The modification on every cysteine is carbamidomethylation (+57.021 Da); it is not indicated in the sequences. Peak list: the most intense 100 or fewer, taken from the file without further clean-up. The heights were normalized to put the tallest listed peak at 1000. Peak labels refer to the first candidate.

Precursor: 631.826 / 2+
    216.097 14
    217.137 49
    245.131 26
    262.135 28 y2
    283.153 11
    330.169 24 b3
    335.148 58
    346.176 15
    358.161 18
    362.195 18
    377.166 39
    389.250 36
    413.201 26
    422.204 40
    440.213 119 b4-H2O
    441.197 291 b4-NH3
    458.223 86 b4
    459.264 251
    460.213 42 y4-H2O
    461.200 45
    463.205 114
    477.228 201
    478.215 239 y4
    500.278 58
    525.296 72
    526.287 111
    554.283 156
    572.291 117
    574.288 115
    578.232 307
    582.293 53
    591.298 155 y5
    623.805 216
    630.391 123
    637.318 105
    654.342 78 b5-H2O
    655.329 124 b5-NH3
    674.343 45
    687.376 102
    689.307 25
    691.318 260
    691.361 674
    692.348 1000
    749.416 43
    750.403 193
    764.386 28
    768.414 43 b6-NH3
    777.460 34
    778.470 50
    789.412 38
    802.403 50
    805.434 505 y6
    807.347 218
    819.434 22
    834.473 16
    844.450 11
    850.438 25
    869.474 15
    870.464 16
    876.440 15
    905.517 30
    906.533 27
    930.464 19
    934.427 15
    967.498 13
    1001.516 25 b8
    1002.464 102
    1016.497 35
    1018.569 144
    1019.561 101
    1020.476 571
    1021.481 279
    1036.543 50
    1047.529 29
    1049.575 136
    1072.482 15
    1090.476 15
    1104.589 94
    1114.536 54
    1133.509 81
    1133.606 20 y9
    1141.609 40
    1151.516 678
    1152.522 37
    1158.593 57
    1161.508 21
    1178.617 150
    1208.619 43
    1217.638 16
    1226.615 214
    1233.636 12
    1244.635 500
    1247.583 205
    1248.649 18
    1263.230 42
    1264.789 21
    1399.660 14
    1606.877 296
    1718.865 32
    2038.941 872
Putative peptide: ESIQK[hydroxyisobutyryl]LSEDK, probability 90%
PTMs: hydroxyisobutyrylation on K5; Elemental formula: C53H91N13O22; Calculated monoisotopic mass: 1261.6402 Da; Matched intensity: 15%; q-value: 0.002; Protein match: PTPRF interacting protein, binding protein 1 (liprin beta 1) (Ppfibp1, F6S1C4)

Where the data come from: The sample derives from Mus musculus. Sample details: material: kidney. Enzyme used for proteolysis: trypsin. Spectra were acquired on timsTOF Pro. Fragment peaks have been charge-reduced to 1+ wherever their charge could be determined.